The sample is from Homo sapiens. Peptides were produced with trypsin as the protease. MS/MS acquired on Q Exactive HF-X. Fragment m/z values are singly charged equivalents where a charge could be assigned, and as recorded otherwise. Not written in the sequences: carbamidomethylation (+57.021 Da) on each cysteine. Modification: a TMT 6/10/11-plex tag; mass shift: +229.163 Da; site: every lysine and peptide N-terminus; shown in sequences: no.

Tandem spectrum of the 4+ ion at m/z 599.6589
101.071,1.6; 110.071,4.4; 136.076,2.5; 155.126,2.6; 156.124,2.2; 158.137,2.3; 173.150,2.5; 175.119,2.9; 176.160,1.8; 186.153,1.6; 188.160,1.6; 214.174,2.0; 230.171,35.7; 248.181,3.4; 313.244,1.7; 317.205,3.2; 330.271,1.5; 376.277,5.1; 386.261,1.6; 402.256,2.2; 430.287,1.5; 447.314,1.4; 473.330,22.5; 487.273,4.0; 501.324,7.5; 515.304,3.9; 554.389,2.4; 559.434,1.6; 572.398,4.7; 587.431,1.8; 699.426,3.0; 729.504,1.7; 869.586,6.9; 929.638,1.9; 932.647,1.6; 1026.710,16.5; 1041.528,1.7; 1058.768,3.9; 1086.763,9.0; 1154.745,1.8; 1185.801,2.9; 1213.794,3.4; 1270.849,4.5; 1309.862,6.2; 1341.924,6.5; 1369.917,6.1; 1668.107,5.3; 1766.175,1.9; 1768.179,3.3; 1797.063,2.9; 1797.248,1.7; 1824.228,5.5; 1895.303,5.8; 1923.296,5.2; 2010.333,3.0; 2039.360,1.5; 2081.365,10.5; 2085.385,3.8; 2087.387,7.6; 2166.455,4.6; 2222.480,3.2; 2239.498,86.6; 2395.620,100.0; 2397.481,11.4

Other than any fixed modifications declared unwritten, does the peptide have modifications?
No, there is none to report.

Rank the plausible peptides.
1. KAAKPSVPKVPK (0.99)

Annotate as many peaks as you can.
intact tag (230.171) | y1 (376.277) | y2 (473.330) | y3-H2O (554.389) | a1 (559.434) | y3 (572.398) | b1 (587.431) | b3 (729.504) | y10++ (869.586) | y5 (1026.710) | a4 (1058.768) | b4 (1086.763) | b6 (1270.849) | y8 (1309.862) | a7 (1341.924) | b7 (1369.917) | b9 (1824.228) | a10 (1895.303) | b10 (1923.296) | prec (2395.620)

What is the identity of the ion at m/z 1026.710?
The m/z 1026.710 peak is y5, meaning the last 5 residues (PKVPK), charge 1+.

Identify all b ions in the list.
b1, b3, b4, b6, b7, b9 and b10.

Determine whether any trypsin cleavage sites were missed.
Missed after K1 and K9; count 2.